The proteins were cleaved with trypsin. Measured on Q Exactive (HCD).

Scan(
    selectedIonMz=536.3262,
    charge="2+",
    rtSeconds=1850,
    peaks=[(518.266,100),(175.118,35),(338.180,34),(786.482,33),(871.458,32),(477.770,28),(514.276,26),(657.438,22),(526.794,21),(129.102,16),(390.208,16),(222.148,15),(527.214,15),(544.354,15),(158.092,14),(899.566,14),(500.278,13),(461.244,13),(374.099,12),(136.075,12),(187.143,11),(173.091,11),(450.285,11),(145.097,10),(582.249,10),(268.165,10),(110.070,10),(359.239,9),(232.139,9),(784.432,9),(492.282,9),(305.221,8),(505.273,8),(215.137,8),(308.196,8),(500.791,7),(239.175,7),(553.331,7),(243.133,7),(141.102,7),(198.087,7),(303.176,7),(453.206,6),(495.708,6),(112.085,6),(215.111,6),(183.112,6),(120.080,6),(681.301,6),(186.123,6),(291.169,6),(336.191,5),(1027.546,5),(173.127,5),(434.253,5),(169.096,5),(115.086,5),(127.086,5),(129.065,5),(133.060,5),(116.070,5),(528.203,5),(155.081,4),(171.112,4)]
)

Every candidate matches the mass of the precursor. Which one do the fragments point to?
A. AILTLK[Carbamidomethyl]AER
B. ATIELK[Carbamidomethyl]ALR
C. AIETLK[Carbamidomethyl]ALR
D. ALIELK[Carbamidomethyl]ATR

ATIELK[Carbamidomethyl]ALR, candidate B. Count of matched b and y ions: 1 for A, 8 for B, 4 for C and 1 for D.

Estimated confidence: 90%
Explained peaks:
R-17 immonium: 112.09
a2: 145.10
b2-18: 155.08
y1-17: 158.09
b2: 173.09
y1: 175.12
b3-18: 268.17
y3: 359.24
y7^2: 450.29
y4: 544.35
y5: 657.44
y6: 786.48
y7: 899.57